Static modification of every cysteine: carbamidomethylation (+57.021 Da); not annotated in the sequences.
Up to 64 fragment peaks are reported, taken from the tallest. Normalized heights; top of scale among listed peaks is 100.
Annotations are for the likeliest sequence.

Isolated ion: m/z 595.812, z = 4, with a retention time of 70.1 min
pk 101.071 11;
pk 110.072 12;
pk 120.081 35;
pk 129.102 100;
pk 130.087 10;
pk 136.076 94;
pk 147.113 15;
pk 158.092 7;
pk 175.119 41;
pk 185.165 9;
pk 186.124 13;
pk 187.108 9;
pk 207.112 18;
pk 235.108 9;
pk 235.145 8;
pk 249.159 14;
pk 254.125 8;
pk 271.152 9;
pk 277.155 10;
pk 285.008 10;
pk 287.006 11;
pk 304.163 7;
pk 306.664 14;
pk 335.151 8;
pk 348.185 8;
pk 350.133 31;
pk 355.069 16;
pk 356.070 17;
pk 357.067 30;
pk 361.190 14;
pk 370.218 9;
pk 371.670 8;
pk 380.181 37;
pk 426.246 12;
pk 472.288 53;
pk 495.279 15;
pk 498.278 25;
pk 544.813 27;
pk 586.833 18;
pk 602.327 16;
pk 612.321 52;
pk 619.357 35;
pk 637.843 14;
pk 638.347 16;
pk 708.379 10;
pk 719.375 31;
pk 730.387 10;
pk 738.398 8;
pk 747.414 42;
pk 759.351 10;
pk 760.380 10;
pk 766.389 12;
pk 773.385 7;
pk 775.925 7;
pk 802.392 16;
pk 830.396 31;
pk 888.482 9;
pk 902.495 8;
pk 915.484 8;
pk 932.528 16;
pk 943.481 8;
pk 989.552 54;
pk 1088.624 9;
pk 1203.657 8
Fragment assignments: y1 175.119, y4 472.288, y5 619.357, y6 747.414, y8 932.528, y9 989.552, y9^2+ 495.279, y10 1088.624, y10^2+ 544.813, y11 1203.657, y11^2+ 602.327, y12^2+ 637.843, y13^2+ 719.375, y14^2+ 775.925, b2 271.152, b3 370.218, b4 498.278, b5 612.321, b5^2+ 306.664, b6 759.351, b6^2+ 380.181, b7 830.396, b8 943.481, y1-NH3 158.092, y6-NH3 730.387, b2-NH3 254.125, b6-NH3^2+ 371.670, b7-CH4SO 766.389, a7 802.392, a8 915.484, GK internal 186.124, YA-CO internal 207.112, YA internal 235.108, LY-CO internal 249.159, LY internal 277.155, YAD internal 350.133, imm Q 101.071, imm F 120.081, imm Y 136.076, y12^2+ isotope 638.347
Candidate: NRVQNM(+15.99)ALYADVGGKQFPVTR, probability 99%
Modified residues: oxidation on M6 | Chemical formula: C103H166N32O31S | Monoisotopic mass: 2379.2117 Da | Explained intensity: 71% | Measured neutral mass: 2379.219 Da | Order not fixed by the main ion series: N1-R2, G14-K15, P18-T20

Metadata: Organism of origin: Homo sapiens. Digestion enzyme: trypsin. How were the ions fragmented? By HCD.